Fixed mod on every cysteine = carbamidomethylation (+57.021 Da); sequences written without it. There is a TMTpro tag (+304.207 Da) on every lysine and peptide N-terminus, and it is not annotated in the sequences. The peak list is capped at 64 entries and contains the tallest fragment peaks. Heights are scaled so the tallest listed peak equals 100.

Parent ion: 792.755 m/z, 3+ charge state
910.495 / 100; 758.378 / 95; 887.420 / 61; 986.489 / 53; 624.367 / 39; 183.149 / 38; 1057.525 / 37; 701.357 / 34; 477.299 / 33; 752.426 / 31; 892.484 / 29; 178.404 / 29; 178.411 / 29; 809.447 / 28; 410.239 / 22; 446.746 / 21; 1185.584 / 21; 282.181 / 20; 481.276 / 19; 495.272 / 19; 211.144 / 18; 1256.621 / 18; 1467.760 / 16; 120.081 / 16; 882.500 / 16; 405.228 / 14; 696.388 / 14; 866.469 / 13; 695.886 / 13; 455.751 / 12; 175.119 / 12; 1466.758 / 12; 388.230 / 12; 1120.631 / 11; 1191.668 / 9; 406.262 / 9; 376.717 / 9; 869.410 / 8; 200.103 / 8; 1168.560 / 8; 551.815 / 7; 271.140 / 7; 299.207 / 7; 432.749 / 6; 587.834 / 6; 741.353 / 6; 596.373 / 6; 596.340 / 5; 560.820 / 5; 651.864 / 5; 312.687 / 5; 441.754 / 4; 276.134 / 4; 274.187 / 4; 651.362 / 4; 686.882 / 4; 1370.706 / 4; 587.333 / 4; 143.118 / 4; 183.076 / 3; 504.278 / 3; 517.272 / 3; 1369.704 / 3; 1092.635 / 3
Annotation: 175.119 = y1; 274.187 = y2; 388.230 = y3; 517.272 = y4; 701.357 = y6; 758.378 = y7; 887.420 = y8; 986.489 = y9; 1057.525 = y10; 1185.584 = y11; 1256.621 = y12; 1369.704 = y13; 1466.758 = y14; 406.262 = b1; 477.299 = b2; 624.367 = b3; 752.426 = b4; 809.447 = b5; 910.495 = b6; 1120.631 = b8; 1191.668 = b9; 741.353 = y7-NH3; 869.410 = y8-H2O; 1168.560 = y11-NH3; 892.484 = b6-H2O; 596.373 = a3; 882.500 = a6; 1092.635 = a8; 183.149 = internal PL-CO; 200.103 = internal AQ; 211.144 = internal PL; 271.140 = internal AQA; 276.134 = internal FQ; 282.181 = internal PLA; 410.239 = internal PLAQ; 481.276 = internal PLAQA; 120.081 = immonium F; 1370.706 = y13 13C; 1467.760 = y14 13C
Shortlist:
1. TAFQGTPLAQAVEGPSENVR	99%
Modified residues: only the fixed ones; Share of listed intensity explained: 78%; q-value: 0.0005; Protein: Cytochrome b-c1 complex subunit 1, mitochondrial (UQCRC1, P31930); Neutral mass: 2375.243 Da; Residues the ladder does not order: P15-S16

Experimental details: Taxonomy: Homo sapiens. The proteins were cleaved with trypsin. The mass spectrometer used was Orbitrap Fusion Lumos, with HCD as the fragmentation method.